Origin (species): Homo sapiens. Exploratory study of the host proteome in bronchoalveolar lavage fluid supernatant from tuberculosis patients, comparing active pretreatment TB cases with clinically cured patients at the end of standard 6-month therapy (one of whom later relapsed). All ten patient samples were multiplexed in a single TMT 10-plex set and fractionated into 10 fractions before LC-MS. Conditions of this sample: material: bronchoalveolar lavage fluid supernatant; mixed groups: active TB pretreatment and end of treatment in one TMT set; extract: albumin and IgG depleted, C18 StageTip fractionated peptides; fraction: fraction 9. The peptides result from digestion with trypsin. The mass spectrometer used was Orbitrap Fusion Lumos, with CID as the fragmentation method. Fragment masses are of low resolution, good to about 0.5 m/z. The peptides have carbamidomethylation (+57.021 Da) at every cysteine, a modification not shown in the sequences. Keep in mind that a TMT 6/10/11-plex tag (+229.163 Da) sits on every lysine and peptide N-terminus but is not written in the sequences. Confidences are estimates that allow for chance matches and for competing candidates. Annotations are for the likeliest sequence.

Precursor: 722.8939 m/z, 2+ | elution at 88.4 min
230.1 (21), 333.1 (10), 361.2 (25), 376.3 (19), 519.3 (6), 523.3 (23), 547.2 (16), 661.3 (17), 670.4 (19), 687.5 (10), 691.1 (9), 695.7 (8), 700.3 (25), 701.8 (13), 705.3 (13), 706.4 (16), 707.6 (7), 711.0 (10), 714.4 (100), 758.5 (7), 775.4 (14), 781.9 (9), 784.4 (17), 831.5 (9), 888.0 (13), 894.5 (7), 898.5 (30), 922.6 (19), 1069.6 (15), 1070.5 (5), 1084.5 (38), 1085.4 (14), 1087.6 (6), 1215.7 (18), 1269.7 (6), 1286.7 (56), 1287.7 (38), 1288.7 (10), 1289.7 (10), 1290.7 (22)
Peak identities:
376.3: y1 +K
523.3: y2 +F
670.4: y3 +F
784.4: y4 +N
898.5: y5 +N
1084.5: y6 +W
361.2: b1 +M
547.2: b2 +W
661.3: b3 +N
775.4: b4 +N
1069.6: b6 +FF
333.1: a1
519.3: a2
894.5: a5
1070.5: b6 M+1
1085.4: y6 M+1
ID: MWNNFFK
Assignment confidence: 0.99
Backbone bonds with an ion: 6 of 6
Observed mass: 1443.773 Da
Peptide ends: one end was not made by the enzyme
Order taken from the database: none